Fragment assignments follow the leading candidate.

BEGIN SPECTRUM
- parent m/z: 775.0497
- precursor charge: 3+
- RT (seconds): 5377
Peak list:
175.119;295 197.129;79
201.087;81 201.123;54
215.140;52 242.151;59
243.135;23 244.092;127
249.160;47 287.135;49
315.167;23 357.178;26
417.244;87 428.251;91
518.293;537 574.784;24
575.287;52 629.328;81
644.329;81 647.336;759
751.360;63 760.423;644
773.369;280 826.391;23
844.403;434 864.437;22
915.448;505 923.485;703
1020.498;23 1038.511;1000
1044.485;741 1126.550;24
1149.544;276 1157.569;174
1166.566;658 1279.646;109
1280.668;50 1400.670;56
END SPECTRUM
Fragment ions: 1038.511 is y8; 647.336 is y5; 1044.485 is b10; 923.485 is y7; 1166.566 is y9; 760.423 is y6; 518.293 is y4; 915.448 is b9; 844.403 is b8; 175.119 is y1; 773.369 is b7; 1149.544 is y9-NH3; 1157.569 is b11; 244.092 is int. QD; 1279.646 is y10; 428.251 is b4; 417.244 is y3; 201.087 is int. EA; 629.328 is y5-H2O; 644.329 is b6; 197.129 is int. TL-H2O; 242.151 is int. IQ; 1400.670 is b13; 201.123 is int. IS; 215.140 is int. TL; 287.135 is y2-NH3; 357.178 is int. IQD; 574.784 is y9-H2O 2+; 1020.498 is y8-H2O; 243.135 is int. EI; 315.167 is b3; 826.391 is b8-H2O
Suggested sequence: KADISEEAAEIQDYIETLER [high]
Molecular formula: C99H159N25O39; Theoretical neutral mass: 2322.1227 Da; Mass error: +2.0 ppm; Share of listed intensity explained: 97%; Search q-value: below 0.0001

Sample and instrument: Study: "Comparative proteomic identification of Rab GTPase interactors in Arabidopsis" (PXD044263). The sample was taken from Arabidopsis thaliana. Experimental condition: strain: Col-0; material: roots; treatment: naphthyl acetic acid; dose: 5 µM; time: 3 days after treatment (17 days growth); medium: 0.3x Murashige and Skoog, 1% sucrose, liquid; extract: anti-GFP co-immunoprecipitation of crosslinked microsomes. Proteins were subjected to digestion with trypsin. Instrument used: Q Exactive.